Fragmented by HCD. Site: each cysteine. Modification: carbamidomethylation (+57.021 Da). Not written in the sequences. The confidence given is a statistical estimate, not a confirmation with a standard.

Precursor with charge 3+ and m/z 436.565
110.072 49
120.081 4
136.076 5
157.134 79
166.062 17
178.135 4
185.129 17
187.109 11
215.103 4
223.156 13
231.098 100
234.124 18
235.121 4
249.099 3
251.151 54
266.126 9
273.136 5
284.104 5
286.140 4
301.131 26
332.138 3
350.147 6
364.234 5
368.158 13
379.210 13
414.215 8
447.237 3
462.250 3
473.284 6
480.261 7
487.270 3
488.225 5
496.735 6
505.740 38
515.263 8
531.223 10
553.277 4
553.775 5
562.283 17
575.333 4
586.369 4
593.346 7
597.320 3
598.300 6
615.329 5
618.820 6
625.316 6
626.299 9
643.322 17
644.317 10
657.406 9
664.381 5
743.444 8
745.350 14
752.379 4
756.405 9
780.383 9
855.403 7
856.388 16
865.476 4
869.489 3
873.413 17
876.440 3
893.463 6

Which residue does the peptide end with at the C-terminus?
The residue is aspartate (D).

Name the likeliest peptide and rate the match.
  ALLHQTLYHPD (prob. 99%)

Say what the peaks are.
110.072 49 imm H
120.081 4 unassigned
136.076 5 imm Y
157.134 79 a2
166.062 17 unassigned
178.135 4 unassigned
185.129 17 b2
187.109 11 unassigned
215.103 4 unassigned
223.156 13 int(LH-CO)
231.098 100 y2
234.124 18 unassigned
235.121 4 int(HP)
249.099 3 unassigned
251.151 54 int(LH)
266.126 9 int(HQ)
273.136 5 int(YH-CO)
284.104 5 unassigned
286.140 4 unassigned
301.131 26 int(YH)
332.138 3 unassigned
350.147 6 y3-H2O
364.234 5 int(LLH)
368.158 13 y3
379.210 13 int(LHQ)
414.215 8 int(LYH)
447.237 3 unassigned
462.250 3 b8-NH3++
473.284 6 unassigned
480.261 7 int(LHQT)
487.270 3 unassigned
488.225 5 unassigned
496.735 6 y8-H2O++
505.740 38 y8++
515.263 8 int(TLYH)
531.223 10 y4
553.277 4 y9-H2O++
553.775 5 y9-NH3++
562.283 17 y9++
575.333 4 unassigned
586.369 4 unassigned
593.346 7 unassigned
597.320 3 unassigned
598.300 6 unassigned
615.329 5 unassigned
618.820 6 y10++
625.316 6 unassigned
626.299 9 y5-H2O
643.322 17 unassigned
644.317 10 unassigned
657.406 9 unassigned
664.381 5 b6
743.444 8 unassigned
745.350 14 y6
752.379 4 unassigned
756.405 9 unassigned
780.383 9 unassigned
855.403 7 y7-H2O
856.388 16 y7-NH3
865.476 4 unassigned
869.489 3 unassigned
873.413 17 y7
876.440 3 unassigned
893.463 6 unassigned

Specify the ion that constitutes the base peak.
For m/z 231.098, the assignment is y2: the last 2 residues (PD), charge 1+.

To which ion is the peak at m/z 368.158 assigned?
m/z 368.158 is y3: the last 3 residues (HPD), charge 1+.

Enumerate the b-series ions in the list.
b2 and b6.

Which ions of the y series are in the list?
y2, y3, y4, y6, y7, y8, y9 and y10.